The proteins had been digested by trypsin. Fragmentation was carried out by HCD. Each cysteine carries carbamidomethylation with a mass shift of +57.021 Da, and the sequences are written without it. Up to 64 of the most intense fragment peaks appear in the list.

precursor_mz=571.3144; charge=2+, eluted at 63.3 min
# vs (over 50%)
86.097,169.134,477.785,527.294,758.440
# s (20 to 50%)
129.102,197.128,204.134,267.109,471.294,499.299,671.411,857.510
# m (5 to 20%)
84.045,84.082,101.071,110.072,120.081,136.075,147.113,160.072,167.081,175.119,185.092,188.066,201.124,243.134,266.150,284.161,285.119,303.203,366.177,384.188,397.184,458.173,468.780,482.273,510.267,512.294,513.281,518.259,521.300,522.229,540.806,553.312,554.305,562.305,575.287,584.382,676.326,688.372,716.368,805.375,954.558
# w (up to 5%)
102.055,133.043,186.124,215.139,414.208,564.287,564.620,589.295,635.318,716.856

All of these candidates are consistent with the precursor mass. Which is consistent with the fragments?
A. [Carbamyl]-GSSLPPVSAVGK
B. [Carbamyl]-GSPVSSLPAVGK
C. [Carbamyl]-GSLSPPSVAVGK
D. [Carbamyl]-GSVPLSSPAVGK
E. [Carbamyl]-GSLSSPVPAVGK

B, peptide [Carbamyl]-GSPVSSLPAVGK. Matched b and y ions: 7 for A, 14 for B, 7 for C, 10 for D and 8 for E.

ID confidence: high, 99%
Interpreted peaks: 147.113 y1+, 204.134 y2+, 303.203 y3+, 471.294 y5+, 584.382 y6+, 671.411 y7+, 758.440 y8+, 857.510 y9+, 954.558 y10+, 477.785 y10++, 521.300 y11++, 188.066 b2+, 285.119 b3+, 384.188 b4+, 129.102 y1-H2O+, 186.124 y2-H2O+, 468.780 y10-H2O++, 512.294 y11-H2O++, 267.109 b3-H2O+, 366.177 b4-H2O+, 160.072 a2+, 562.305 prec-H2O++, 167.081 SP-H2O internal, 169.134 PV-CO internal, 185.092 SP internal, 197.128 PV internal, 201.124 SL internal, 266.150 SPV-H2O internal, 284.161 SPV internal, 84.082 imm K-NH3, 86.097 imm L/I